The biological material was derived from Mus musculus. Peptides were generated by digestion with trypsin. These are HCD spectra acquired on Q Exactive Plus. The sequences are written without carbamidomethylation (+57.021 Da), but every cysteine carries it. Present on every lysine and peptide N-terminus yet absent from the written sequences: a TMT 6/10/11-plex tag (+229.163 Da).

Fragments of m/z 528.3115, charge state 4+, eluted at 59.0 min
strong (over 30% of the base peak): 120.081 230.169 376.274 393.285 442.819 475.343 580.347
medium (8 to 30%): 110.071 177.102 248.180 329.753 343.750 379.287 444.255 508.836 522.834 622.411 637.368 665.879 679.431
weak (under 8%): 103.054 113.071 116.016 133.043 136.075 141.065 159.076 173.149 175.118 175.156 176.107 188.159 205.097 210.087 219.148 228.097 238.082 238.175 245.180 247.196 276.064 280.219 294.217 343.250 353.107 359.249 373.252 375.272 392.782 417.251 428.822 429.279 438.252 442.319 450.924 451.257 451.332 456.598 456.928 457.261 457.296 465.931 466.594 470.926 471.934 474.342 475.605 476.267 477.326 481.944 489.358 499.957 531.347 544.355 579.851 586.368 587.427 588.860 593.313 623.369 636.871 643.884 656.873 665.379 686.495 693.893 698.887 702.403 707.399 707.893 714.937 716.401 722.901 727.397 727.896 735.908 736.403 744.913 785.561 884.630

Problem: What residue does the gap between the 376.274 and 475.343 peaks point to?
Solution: Gap: 99.069 | Match: valine (V) | Residue mass: 99.068

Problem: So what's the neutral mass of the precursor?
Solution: First m/z − 1.00728, then × 4: 2109.217 Da.

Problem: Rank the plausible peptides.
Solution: {"KVVVCDNGTGFVK": "99%"}

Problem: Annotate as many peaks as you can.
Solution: 120.08 immonium F; 133.04 immonium C(cam); 141.07 int GT-H2O; 159.08 int GT; 177.10 int GF-CO; 205.10 int GF; 230.17 cleaved tag; 238.18 y2++; 276.06 int CD; 294.22 b1++; 343.75 b2++; 359.25 y1-NH3; 376.27 y1; 393.29 b3++; 442.82 b4++; 475.34 y2; 522.83 b5++; 580.35 b6++; 587.43 b1; 622.41 y3; 637.37 b7++; 656.87 b8-H2O++; 665.88 b8++; 679.43 y4; 686.50 b2; 707.40 b9-H2O++; 707.89 b9-NH3++; 716.40 b9++; 735.91 b10-H2O++; 736.40 b10-NH3++; 744.91 b10++; 785.56 b3; 884.63 b4

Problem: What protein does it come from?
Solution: Actin-related protein 2 (Actr2, P61161), residues 7 to 19; it is shared, with other genes numbering 1.